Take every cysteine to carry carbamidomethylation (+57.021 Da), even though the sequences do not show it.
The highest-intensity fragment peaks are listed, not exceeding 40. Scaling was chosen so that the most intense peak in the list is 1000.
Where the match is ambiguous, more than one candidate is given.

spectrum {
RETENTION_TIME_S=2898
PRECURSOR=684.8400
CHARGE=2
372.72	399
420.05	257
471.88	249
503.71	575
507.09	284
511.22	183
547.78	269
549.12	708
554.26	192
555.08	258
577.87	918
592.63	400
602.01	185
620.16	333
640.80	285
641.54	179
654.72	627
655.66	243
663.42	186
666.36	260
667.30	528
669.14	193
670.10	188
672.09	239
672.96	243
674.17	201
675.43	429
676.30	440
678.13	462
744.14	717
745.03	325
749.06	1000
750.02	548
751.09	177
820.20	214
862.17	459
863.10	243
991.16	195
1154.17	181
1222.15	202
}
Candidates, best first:
  LTYELAEECIK (near certain)
Modified residues: only the fixed ones
Molecular formula: C60H97N13O21S
Calculated mass: 1367.6643 Da
Backbone bonds with an ion: 6 of 10
Precursor neutral mass: 1367.665 Da
Order not fixed by the main ion series: L1-T2, Y3-E4, C9-K11
Fragment matches: 420.05 -> y3, 549.12 -> y4, 678.13 -> y5, 749.06 -> y6, 862.17 -> y7, 577.87 -> y9++, 507.09 -> b4, 620.16 -> b5, 820.20 -> b7, 675.43 -> precursor-H2O++, 750.02 -> y6 isotope, 863.10 -> y7 isotope

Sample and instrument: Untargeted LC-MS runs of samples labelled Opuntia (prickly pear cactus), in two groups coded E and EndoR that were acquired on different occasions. The digesting enzyme was trypsin. The technique used to fragment the peptides was CID. MS2 resolution: low (0.5 m/z tolerance).